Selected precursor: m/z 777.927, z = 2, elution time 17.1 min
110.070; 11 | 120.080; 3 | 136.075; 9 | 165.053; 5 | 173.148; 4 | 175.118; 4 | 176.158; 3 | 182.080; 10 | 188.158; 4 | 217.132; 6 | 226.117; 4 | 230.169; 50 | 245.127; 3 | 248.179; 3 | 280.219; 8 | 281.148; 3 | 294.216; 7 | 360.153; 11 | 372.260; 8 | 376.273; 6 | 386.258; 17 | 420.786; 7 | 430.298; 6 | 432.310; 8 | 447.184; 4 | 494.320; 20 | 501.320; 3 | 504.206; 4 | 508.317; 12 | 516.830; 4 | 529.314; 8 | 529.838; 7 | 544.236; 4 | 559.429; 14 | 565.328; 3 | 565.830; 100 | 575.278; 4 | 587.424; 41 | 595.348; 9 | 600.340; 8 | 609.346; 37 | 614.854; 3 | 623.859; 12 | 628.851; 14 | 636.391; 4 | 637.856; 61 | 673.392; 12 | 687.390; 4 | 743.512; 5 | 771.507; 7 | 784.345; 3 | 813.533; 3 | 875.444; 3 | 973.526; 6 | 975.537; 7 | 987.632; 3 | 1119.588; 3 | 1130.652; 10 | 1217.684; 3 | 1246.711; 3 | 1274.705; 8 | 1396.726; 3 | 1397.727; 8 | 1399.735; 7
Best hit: [TMT6plex]-K[TMT6plex]PSPFDSGVY
Est. probability: 0.99
Not ruled out: none
Elemental formula: C67[13C]8H113N13[15N]2O20 | Monoisotopic mass: 1553.8495 Da | Matched intensity: 65% | Bonds covered: 7 of 9 | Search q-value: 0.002
Peak annotations:
- 120.080: imm. F
- 136.075: imm. Y
- 182.080: y1
- 217.132: internal PF-CO
- 230.169: cleaved tag
- 245.127: internal PF
- 281.148: y2
- 360.153: internal PFD
- 447.184: internal SPFD
- 504.206: internal PFDSG
- 508.317: b5++
- 544.236: internal PSPFD
- 559.429: a1
- 565.830: b6++
- 587.424: b1
- 600.340: b7-H2O++
- 609.346: b7++
- 628.851: b8-H2O++
- 637.856: b8++
- 687.390: b9++
- 743.512: a3
- 771.507: b3
- 784.345: y7
- 1130.652: b6
- 1217.684: b7
- 1246.711: a8
- 1274.705: b8

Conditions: Protease used: trypsin. MS2 fragmentation method: HCD.